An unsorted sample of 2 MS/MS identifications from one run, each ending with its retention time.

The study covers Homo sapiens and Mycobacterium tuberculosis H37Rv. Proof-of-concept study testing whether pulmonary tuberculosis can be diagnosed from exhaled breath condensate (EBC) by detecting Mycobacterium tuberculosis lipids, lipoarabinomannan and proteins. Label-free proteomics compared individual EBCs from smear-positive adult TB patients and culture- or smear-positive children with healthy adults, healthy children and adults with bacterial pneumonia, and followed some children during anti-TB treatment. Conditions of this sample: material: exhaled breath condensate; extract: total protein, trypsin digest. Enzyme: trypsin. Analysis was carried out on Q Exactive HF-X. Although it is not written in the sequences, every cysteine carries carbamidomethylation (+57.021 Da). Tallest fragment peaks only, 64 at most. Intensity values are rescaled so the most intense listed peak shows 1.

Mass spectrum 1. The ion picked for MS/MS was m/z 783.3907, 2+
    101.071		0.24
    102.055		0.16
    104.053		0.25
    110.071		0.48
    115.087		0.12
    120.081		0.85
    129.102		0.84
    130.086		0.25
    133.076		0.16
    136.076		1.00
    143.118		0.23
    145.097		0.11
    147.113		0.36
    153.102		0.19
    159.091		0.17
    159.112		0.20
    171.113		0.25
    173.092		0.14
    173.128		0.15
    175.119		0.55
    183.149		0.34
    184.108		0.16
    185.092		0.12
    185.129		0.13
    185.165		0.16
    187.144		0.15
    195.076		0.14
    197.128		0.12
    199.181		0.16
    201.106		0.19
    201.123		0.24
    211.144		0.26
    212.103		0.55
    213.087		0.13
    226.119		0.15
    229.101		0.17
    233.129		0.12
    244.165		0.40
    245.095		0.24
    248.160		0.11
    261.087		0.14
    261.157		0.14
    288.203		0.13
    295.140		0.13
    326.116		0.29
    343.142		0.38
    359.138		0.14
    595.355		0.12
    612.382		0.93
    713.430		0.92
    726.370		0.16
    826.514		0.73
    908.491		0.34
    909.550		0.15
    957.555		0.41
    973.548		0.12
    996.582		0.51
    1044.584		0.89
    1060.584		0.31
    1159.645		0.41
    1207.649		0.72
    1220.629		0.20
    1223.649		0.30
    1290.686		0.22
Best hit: NPM(+15.99)YSMITPNILR
Estimated confidence: highly likely
Not ruled out: NPMYSM(+15.99)ITPNILR (less likely)
Too few site-determining ions to place the modification firmly.
Peaks accounted for (top candidate): 104.053 Imm-M | 136.076 Imm-Y | 175.119 y1 | 184.108 a2 | 195.076 b2-NH3 | 212.103 b2 | 288.203 y2 | 295.140 b3-CH4SO | 359.138 b3 | 595.355 y5-NH3 | 612.382 y5 | 713.430 y6 | 726.370 y12^2 | 826.514 y7 | 957.555 y8 | 1044.584 y9 | 1207.649 y10 | 1290.686 y11-CH4SO
tR = 55.0 min

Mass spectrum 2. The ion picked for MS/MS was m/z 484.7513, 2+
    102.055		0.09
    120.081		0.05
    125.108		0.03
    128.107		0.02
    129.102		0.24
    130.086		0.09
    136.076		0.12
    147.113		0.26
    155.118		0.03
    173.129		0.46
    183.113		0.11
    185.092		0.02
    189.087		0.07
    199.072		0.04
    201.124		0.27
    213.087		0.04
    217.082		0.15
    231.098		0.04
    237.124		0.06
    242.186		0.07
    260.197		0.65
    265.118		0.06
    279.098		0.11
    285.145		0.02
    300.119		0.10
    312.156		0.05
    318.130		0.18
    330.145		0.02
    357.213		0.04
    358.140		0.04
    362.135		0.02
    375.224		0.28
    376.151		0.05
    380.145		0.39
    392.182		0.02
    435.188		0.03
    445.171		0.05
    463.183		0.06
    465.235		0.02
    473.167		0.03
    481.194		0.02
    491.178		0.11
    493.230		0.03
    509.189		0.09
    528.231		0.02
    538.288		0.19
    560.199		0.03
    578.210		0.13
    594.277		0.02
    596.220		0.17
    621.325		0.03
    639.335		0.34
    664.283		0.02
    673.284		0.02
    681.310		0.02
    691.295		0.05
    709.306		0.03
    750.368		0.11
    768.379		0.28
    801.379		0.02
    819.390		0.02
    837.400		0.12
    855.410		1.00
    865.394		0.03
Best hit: ISETYDLK
Estimated confidence: almost certain
Peaks accounted for: 102.055 Imm-E | 129.102 y1-H2O | 130.086 y1-NH3 | 136.076 Imm-Y | 147.113 y1 | 173.129 a2 | 183.113 b2-H2O | 189.087 internal SE-CO | 199.072 internal SE-H2O | 201.124 b2 | 213.087 internal ET-H2O | 217.082 internal SE | 231.098 internal ET | 237.124 internal TY-CO | 242.186 y2-H2O | 260.197 y2 | 265.118 internal TY | 279.098 internal YD | 300.119 internal SET-H2O | 312.156 b3-H2O | 318.130 internal SET | 357.213 y3-H2O | 362.135 internal TYD-H2O | 375.224 y3 | 380.145 internal TYD | 392.182 internal YDL | 481.194 internal SETY | 493.230 internal TYDL | 509.189 internal ETYD | 538.288 y4 | 594.277 b5 | 621.325 y5-H2O | 639.335 y5 | 681.310 a6 | 691.295 b6-H2O | 709.306 b6 | 750.368 y6-H2O | 768.379 y6 | 837.400 y7-H2O | 855.410 y7
tR = 37.1 min